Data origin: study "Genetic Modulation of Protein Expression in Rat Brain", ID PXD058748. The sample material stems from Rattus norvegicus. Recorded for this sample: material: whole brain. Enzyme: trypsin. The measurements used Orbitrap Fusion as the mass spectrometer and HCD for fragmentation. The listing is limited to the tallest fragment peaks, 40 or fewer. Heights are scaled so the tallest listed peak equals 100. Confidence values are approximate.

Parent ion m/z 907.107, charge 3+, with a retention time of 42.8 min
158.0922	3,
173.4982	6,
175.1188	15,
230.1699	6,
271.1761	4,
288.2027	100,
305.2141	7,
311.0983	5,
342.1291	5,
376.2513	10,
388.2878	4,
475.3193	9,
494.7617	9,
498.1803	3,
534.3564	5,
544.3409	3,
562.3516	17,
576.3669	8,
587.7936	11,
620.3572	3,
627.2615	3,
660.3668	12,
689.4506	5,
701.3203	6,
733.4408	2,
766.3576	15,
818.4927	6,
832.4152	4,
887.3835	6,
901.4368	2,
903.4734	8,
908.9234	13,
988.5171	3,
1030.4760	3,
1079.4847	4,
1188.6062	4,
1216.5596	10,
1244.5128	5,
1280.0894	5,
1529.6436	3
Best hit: [Acetyl]-SK[TMTpro]PEDLGDANGDADRGDLSGDLR [probable]
Modified residues: acetylation on the N-terminus and a TMTpro tag on K2 | Formula: C104[13C]7H180N32[15N]2O45 | Intensity explained: 74% | From protein: Acyl-coenzyme A thioesterase 8 (Acot8, Q8VHK0) | Protein positions: 2-24 | Taxon: Rattus norvegicus | Precursor neutral mass: 2718.299 Da
Assignments: y1 at 175.1188, y2 at 288.2027, y6 at 660.3668, y8 at 832.4152, y9 at 988.5171, y9++ at 494.7617, y11++ at 587.7936, y15++ at 766.3576, y18++ at 908.9234, y21++ at 1079.4847, b2 at 562.3516, b5 at 903.4734, b8 at 1188.6062, b17++ at 1030.4760, b21++ at 1216.5596, y1-NH3 at 158.0922, y2-NH3 at 271.1761, b2-H2O at 544.3409, a2 at 534.3564, precursor-NH3+++ at 901.4368, internal PED at 342.1291, internal PEDLGD at 627.2615, intact tag at 305.2141